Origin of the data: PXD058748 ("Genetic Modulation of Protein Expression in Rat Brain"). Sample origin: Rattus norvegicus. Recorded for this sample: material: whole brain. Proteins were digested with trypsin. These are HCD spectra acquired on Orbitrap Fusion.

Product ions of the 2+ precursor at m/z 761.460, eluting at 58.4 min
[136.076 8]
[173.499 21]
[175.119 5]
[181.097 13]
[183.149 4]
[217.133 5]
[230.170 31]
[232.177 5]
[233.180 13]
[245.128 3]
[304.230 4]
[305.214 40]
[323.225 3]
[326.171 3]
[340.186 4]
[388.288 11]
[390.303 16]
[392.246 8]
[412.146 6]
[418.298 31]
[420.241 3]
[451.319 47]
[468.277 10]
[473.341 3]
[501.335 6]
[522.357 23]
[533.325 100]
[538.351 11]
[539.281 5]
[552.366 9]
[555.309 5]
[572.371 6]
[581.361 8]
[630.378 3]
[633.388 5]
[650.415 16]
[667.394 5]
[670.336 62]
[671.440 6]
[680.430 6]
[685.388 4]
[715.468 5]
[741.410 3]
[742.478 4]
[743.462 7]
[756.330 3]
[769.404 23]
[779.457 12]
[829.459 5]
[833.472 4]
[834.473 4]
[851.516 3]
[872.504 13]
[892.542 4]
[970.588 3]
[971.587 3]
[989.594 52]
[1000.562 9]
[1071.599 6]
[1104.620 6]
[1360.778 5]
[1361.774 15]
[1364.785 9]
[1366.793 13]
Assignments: 451.319 (y(1)) | 522.357 (y(2)) | 650.415 (y(3)) | 779.457 (y(4)) | 892.542 (y(5)) | 989.594 (y(6)) | 1104.620 (y(7)) | 418.298 (b(1)) | 533.325 (b(2)) | 630.378 (b(3)) | 743.462 (b(4)) | 872.504 (b(5)) | 1000.562 (b(6)) | 1071.599 (b(7)) | 633.388 (y(3)-NH3) | 971.587 (y(6)-H2O) | 390.303 (a(1)) | 715.468 (a(4)) | 326.171 (internal DPL) | 340.186 (internal PLE) | 539.281 (internal PLEQA) | 305.214 (whole tag)
Assignment: [TMTpro]-LDPLEQAK[TMTpro] (99%)
Molecular formula: C56[13C]14H118N12[15N]4O20 | Calculated monoisotopic mass: 1520.9059 Da | Bonds covered: 7 of 7 | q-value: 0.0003 | Taxon: Rattus norvegicus